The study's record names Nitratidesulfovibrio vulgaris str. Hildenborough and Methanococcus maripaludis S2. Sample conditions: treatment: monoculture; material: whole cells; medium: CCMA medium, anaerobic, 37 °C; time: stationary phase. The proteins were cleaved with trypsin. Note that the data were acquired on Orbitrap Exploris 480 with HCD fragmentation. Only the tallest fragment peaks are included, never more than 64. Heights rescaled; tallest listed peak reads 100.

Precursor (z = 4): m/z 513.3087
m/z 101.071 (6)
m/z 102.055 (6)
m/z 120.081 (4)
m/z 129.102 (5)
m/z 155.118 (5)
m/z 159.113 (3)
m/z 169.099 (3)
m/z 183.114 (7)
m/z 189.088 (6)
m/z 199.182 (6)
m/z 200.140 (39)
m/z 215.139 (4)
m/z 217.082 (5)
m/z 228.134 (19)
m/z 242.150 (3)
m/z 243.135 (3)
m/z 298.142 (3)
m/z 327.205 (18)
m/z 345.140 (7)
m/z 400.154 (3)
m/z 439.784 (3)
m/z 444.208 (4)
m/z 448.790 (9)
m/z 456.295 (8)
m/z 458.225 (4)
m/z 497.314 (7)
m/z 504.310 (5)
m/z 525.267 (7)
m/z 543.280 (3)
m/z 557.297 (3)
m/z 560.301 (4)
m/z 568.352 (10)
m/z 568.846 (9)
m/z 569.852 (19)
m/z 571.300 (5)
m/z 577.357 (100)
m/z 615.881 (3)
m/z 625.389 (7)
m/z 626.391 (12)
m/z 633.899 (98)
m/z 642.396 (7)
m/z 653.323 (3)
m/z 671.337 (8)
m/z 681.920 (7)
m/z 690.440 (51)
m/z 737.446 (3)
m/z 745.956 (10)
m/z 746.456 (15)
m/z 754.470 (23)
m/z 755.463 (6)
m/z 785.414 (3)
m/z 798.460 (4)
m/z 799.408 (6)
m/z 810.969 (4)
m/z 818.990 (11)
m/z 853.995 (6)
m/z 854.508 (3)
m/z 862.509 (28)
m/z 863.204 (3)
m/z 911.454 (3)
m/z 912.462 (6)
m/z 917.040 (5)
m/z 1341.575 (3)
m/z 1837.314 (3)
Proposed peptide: NLVSEQLIEILRPIREK (prob. 0.99)
Modified residues: none; Elemental formula: C91H160N26O27; Calculated mass: 2049.1946 Da; Cleavages seen: 9 of 16; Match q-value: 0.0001; Protein: Tyrosine--tRNA ligase (tyrS, Q6M0K7); Position in protein: 300-316; Precursor neutral mass: 2049.206 Da; Residues whose order the peaks leave open: N1-L2, E9-I10, L11-R12, P13-K17
Ions assigned:
m/z 101.071 (6) "Q immonium"
m/z 102.055 (6) "E immonium"
m/z 120.081 (4) "none"
m/z 129.102 (5) "y1-H2O"
m/z 155.118 (5) "none"
m/z 159.113 (3) "none"
m/z 169.099 (3) "none"
m/z 183.114 (7) "none"
m/z 189.088 (6) "internal SE-CO"
m/z 199.182 (6) "none"
m/z 200.140 (39) "a2"
m/z 215.139 (4) "internal IE-CO"
m/z 217.082 (5) "internal SE"
m/z 228.134 (19) "b2"
m/z 242.150 (3) "internal QL"
m/z 243.135 (3) "internal IE"
m/z 298.142 (3) "none"
m/z 327.205 (18) "b3"
m/z 345.140 (7) "internal SEQ"
m/z 400.154 (3) "none"
m/z 439.784 (3) "none"
m/z 444.208 (4) "internal VSEQ"
m/z 448.790 (9) "none"
m/z 456.295 (8) "y7^2"
m/z 458.225 (4) "internal SEQL"
m/z 497.314 (7) "none"
m/z 504.310 (5) "none"
m/z 525.267 (7) "b5-H2O"
m/z 543.280 (3) "b5"
m/z 557.297 (3) "none"
m/z 560.301 (4) "none"
m/z 568.352 (10) "y9-H2O^2"
m/z 568.846 (9) "y9-NH3^2"
m/z 569.852 (19) "none"
m/z 571.300 (5) "none"
m/z 577.357 (100) "y9^2"
m/z 615.881 (3) "none"
m/z 625.389 (7) "y10-NH3^2"
m/z 626.391 (12) "none"
m/z 633.899 (98) "y10^2"
m/z 642.396 (7) "y5"
m/z 653.323 (3) "b6-H2O"
m/z 671.337 (8) "b6"
m/z 681.920 (7) "none"
m/z 690.440 (51) "y11^2"
m/z 737.446 (3) "none"
m/z 745.956 (10) "y12-NH3^2"
m/z 746.456 (15) "y12-NH3^2+i"
m/z 754.470 (23) "y12^2"
m/z 755.463 (6) "none"
m/z 785.414 (3) "none"
m/z 798.460 (4) "none"
m/z 799.408 (6) "none"
m/z 810.969 (4) "none"
m/z 818.990 (11) "y13^2"
m/z 853.995 (6) "y14-NH3^2"
m/z 854.508 (3) "none"
m/z 862.509 (28) "y14^2"
m/z 863.204 (3) "none"
m/z 911.454 (3) "none"
m/z 912.462 (6) "none"
m/z 917.040 (5) "none"
m/z 1341.575 (3) "none"
m/z 1837.314 (3) "none"